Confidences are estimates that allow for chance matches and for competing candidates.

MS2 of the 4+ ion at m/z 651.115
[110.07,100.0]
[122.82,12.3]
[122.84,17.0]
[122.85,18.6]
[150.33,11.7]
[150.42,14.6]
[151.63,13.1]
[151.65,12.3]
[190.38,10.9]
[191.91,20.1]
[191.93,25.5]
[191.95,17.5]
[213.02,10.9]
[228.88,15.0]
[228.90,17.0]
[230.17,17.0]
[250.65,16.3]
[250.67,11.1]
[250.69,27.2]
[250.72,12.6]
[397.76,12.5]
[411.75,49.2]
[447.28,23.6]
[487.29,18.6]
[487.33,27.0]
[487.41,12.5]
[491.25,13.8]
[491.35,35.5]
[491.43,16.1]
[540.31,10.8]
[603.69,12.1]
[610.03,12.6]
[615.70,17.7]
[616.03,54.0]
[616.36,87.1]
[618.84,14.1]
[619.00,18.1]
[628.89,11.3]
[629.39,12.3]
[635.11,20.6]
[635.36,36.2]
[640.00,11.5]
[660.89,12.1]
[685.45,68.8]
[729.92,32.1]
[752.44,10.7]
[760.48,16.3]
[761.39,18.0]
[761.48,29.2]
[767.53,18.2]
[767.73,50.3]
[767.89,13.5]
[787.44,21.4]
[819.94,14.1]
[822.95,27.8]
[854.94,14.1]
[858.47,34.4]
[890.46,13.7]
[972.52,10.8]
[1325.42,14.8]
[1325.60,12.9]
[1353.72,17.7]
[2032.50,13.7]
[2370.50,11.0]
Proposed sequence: (+229.16)-LLTQHAADSDFK(+229.16)PVM(+15.99)GALGR, probability 0.90
Molecular formula: C109[13C]8H191N29[15N]2O33S
Calculated mass: 2600.4150 Da
Backbone bonds with an ion: 5 of 19
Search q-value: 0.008
Protein match: Glycine--tRNA ligase beta subunit (glyS, A0A7X2J5A0)
Precursor neutral mass: 2600.431 Da
Annotated peaks: 660.89 y10++ | 854.94 y14++ | 890.46 y15++ | 685.45 b4 | 411.75 b5++ | 447.28 b6++ | 540.31 b8++ | 752.44 y8-CH4SO | 628.89 y10-CH4SO++ | 822.95 y14-CH4SO++ | 858.47 y15-CH4SO++ | 635.11 precursor-CH4SO++++ | 110.07 imm. H | 230.17 tag ion | 629.39 y10-CH4SO++ isotope | 635.36 precursor-CH4SO++++ isotope

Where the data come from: The analysed material came from Lacticaseibacillus rhamnosus. Recorded for this sample: strain: BS-Pro-8 (KCTC 15876BP); material: bacterial vesicles (extracellular vesicles and cell-derived vesicles, pooled); method: TMT 6-plex, nano-LC C18, Orbitrap Exploris 480; tmt channels: extracellular vesicles and cell-derived vesicles. The protein sample was treated with trypsin for digestion. Fragmentation type: HCD.